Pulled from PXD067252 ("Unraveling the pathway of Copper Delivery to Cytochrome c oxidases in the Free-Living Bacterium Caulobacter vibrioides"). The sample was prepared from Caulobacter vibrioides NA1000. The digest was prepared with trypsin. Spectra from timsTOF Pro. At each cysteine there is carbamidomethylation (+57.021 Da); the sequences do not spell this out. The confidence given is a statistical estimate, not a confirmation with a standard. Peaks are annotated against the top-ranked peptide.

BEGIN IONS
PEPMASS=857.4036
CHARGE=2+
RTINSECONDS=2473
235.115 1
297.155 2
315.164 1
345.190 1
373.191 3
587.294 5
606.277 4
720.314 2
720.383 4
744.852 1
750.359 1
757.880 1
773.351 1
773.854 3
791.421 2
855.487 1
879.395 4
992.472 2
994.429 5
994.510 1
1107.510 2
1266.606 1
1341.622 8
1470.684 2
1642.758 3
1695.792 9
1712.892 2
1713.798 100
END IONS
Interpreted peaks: 606.277 [y4], 994.429 [y8], 1107.510 [y9 +L], 1341.622 [y11 +PH], 744.852 [y12^2+ +F], 773.351 [y13^2+ +G], 1642.758 [y14 +P], 373.191 [b4], 720.383 [b7 +PHL], 791.421 [b8 +A], 1470.684 [y12-H2O], 1713.798 [prec]
Best hit: APGFPHLAAMDWMNR, very high, 99%
Modifications: none
Precursor error: +0.6 ppm
Protein match: NADH-quinone oxidoreductase subunit D (nuoD, Q9A6X4)
Measured neutral mass: 1712.793 Da
Order not fixed by the main ion series: P5-H6, A9-D11, W12-R15